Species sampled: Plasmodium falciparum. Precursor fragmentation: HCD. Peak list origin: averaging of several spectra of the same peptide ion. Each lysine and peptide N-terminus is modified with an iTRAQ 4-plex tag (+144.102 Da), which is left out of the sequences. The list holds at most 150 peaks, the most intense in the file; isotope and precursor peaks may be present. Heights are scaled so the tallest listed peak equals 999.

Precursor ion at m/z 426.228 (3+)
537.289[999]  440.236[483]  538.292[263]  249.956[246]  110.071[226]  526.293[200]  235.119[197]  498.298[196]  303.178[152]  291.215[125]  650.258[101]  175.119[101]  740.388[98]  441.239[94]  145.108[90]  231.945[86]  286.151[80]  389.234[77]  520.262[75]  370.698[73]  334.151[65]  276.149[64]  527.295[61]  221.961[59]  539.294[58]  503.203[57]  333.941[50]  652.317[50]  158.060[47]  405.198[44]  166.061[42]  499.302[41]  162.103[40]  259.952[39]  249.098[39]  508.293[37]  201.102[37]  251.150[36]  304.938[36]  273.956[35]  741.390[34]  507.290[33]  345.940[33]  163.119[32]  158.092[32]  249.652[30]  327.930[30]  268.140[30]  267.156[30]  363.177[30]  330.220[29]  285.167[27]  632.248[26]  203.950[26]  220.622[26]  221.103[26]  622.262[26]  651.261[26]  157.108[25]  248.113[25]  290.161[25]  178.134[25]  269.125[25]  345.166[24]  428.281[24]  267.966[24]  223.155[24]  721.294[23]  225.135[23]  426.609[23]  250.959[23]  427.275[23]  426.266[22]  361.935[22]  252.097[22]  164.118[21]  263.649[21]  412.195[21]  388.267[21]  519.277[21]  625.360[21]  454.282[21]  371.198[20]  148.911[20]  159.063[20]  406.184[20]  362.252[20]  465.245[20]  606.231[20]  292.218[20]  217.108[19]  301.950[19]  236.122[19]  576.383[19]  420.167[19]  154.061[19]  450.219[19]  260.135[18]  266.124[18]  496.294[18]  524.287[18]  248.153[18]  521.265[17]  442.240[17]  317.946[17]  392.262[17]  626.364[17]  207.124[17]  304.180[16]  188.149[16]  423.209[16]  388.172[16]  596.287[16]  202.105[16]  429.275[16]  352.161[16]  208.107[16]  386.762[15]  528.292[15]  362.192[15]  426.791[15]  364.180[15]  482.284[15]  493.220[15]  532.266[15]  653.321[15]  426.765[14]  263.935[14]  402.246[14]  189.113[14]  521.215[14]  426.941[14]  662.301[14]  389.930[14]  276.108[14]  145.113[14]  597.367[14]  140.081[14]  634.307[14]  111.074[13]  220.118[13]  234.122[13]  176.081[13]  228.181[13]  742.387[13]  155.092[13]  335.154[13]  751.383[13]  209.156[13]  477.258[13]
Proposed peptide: MLHVDPHQR (0.99)
Modifications: only the fixed ones; Chemical formula: C52[13C]3H89N18[15N]O14S; Calculated mass: 1275.6628 Da; Share of listed intensity explained: 61%; Bonds covered: 8 of 8; Stretches of unproven order: none
Interpreted peaks: y4 537.289, y3 440.236, y4 isotope 538.292, Imm-H 110.071, b3 526.293, int(PH) 235.119, a3 498.298, y2 303.178, y1 175.119, b5 740.388, y3 isotope 441.239, tag ion 145.108, y2-NH3 286.151, b2 389.234, y4-NH3 520.262, b5²⁺ 370.698, b1 276.149, b3 isotope 527.295, y4 2nd isotope 539.294, y5 652.317, a3 isotope 499.302, int(LH) 251.150, b5 isotope 741.390, y1-NH3 158.092, int(PHQ) 363.177, y2-H2O 285.167, y3²⁺ 220.622, y1-H2O 157.108, int(LH-CO) 223.155, b3²⁺ 263.649, y4-H2O 519.277, b4 625.360, b5²⁺ isotope 371.198, int(LHVD) 465.245, int(PH) isotope 236.122, int(HQ) 266.124, a1 248.153, y4-NH3 isotope 521.265, y3 2nd isotope 442.240, b4 isotope 626.364, int(PH-CO) 207.124, y2 isotope 304.180, y3-NH3 423.209, int(HVD) 352.161, b3 2nd isotope 528.292, int(PHQ) isotope 364.180, y5 isotope 653.321, a4 597.367, y5-H2O 634.307, Imm-H isotope 111.074, b5 2nd isotope 742.387, y6 751.383